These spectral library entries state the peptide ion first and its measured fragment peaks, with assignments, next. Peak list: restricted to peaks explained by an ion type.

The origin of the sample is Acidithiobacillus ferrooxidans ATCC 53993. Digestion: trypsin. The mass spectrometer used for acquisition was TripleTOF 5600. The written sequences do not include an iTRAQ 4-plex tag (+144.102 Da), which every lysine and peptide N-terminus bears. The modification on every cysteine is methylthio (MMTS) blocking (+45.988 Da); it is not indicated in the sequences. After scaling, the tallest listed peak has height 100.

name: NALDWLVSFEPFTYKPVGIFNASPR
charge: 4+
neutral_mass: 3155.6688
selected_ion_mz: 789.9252
m/z | Relative | annotation
120.08 | 22 | Imm-F
136.07 | 4 | Imm-Y
145.11 | 9 | whole tag
159.09 | 8 | Imm-W
175.12 | 4 | y1+
207.11 | 10 | y4-NH3++
217.13 | 10 | int(PF-CO)
245.12 | 8 | int(PF)
254.15 | 5 | int(PVG)
255.14 | 10 | y2-NH3+
259.15 | 9 | b1+
272.17 | 5 | y2+
330.19 | 15 | b2+
342.17 | 5 | y3-NH3+
346.18 | 8 | y6++
415.27 | 8 | a3+
430.24 | 8 | y4+
436.26 | 5 | int(YK)
443.27 | 17 | b3+
544.27 | 4 | y5+
558.30 | 100 | b4+
665.38 | 6 | y11++
684.38 | 6 | int(FTYK)
691.35 | 12 | y6+
716.38 | 16 | a5+
744.37 | 50 | b5+
781.43 | 19 | int(PFTYK)
786.43 | 4 | y7-H2O+
797.44 | 6 | y13++
857.46 | 29 | b6+
861.46 | 17 | y8+
910.49 | 5 | y15-H2O++
956.54 | 7 | b7+
960.52 | 5 | y9+
1025.54 | 11 | b8-H2O+
1040.55 | 8 | y10-NH3+
1057.57 | 87 | y10+
1329.76 | 14 | y11+
1492.82 | 7 | y12+
1593.87 | 7 | y13+
1837.99 | 22 | y15+
1949.04 | 4 | y16-H2O+
Estimated confidence: secure, 99%

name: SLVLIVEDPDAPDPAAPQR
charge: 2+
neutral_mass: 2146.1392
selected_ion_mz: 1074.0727
m/z | Relative | annotation
317.23 | 3 | a2+
345.22 | 17 | b2+
383.20 | 4 | y3-NH3+
400.23 | 6 | y3+
416.30 | 12 | a3+
444.29 | 50 | b3+
454.24 | 2 | y4-NH3+
471.27 | 4 | y4+
529.38 | 9 | a4+
542.31 | 2 | y5+
557.37 | 61 | b4+
639.35 | 100 | y6+
670.46 | 34 | b5+
769.53 | 13 | b6+
898.57 | 6 | b7+
905.44 | 2 | y9-NH3+
922.47 | 34 | y9+
995.59 | 2 | b8-H2O+
1013.59 | 15 | b8+
1020.47 | 2 | y10-NH3+
1117.55 | 3 | y11-NH3+
1134.55 | 65 | y11+
1232.57 | 2 | y12-NH3+
1249.59 | 14 | y12+
1378.61 | 21 | y13+
1477.70 | 27 | y14+
1508.81 | 2 | b13+
1590.76 | 21 | y15+
1703.88 | 15 | y16+
Estimated confidence: secure, 99%